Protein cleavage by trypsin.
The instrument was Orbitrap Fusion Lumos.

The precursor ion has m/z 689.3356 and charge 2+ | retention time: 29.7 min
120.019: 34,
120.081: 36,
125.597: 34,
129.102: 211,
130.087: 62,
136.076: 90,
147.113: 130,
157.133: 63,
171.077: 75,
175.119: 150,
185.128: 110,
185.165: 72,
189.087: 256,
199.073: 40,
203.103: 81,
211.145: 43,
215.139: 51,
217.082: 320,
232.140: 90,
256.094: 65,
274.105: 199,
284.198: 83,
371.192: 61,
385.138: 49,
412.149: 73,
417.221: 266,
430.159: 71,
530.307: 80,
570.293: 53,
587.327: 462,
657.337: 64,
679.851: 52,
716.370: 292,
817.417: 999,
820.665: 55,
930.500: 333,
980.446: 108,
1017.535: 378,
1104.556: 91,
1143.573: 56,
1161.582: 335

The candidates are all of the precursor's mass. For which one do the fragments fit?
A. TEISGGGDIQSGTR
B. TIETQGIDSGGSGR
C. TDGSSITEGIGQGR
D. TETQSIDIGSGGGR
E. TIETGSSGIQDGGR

Option C, TDGSSITEGIGQGR. How many b and y ions does each candidate match? 1 for A, 3 for B, 13 for C, 2 for D and 3 for E.

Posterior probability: 0.99
Labelled peaks: {"y8": 817.417, "y6": 587.327, "y10": 1017.535, "y12": 1161.582, "y9": 930.500, "b2": 217.082, "y7": 716.370, "y4": 417.221, "a2": 189.087, "b3": 274.105, "y1": 175.119, "y11": 1104.556, "y2": 232.140, "y5": 530.307, "b5-H2O": 430.159, "b3-H2O": 256.094, "y12-H2O": 1143.573, "internal IT": 215.139, "b2-H2O": 199.073}